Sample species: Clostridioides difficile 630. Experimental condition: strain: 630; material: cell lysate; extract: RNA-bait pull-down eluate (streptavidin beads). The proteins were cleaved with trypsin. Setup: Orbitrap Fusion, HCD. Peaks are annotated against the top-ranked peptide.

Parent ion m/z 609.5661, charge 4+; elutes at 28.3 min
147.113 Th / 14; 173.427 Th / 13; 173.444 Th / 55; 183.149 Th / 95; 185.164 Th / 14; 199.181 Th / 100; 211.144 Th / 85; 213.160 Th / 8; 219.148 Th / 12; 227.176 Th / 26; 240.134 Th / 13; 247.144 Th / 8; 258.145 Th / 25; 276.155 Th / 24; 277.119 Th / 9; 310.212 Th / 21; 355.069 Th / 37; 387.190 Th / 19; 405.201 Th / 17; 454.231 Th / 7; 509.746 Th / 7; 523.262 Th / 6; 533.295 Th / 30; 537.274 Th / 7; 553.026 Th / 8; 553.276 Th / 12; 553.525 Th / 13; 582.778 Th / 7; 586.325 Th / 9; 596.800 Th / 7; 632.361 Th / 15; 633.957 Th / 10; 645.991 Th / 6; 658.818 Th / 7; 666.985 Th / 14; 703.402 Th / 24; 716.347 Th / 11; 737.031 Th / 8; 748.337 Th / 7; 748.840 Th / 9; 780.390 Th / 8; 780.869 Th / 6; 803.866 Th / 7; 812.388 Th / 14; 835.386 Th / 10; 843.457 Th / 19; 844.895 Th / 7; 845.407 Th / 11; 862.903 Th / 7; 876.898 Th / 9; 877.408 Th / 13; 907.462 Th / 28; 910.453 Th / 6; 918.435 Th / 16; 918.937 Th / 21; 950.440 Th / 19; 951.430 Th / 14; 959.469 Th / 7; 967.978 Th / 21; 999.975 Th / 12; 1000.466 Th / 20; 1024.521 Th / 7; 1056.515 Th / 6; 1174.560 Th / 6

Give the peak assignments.
199.181 a2, 183.149 internal-LP-28, 211.144 internal-LP, 533.295 y4, 907.462 y8, 227.176 b2, 258.145 y2-18, 703.402 y6, 276.155 y2, 918.937 y16-64(2+) 13C, 310.212 internal-PLV, 967.978 y17-64(2+), 950.440 y16(2+), 387.190 y3-18, 843.457 y8-64, 405.201 y3, 918.435 y16-64(2+), 632.361 y5, 812.388 y14(2+), 666.985 y17(3+), 185.164 internal-LV-28, 147.113 y1, 553.525 y19(4+) 13C2, 219.148 internal-VF-28, 999.975 y17(2+), 553.276 y19(4+) 13C, 633.957 y16(3+), 586.325 internal-PLVFE, 748.840 y13(2+) 13C, 876.898 y15(2+), 277.119 internal-FE, 737.031 y19(3+), 247.144 internal-VF, 553.026 y19(4+), 213.160 internal-LV, 1024.521 y18-64(2+), 509.746 y9-17(2+), 748.337 y13(2+), 582.778 y10(2+), 454.231 y8(2+), 803.866 y14-17(2+), 1056.515 y18(2+)

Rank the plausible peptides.
LLPLVFEKDTDEQGM(+15.99)AVKEEK
Est. probability: 0.99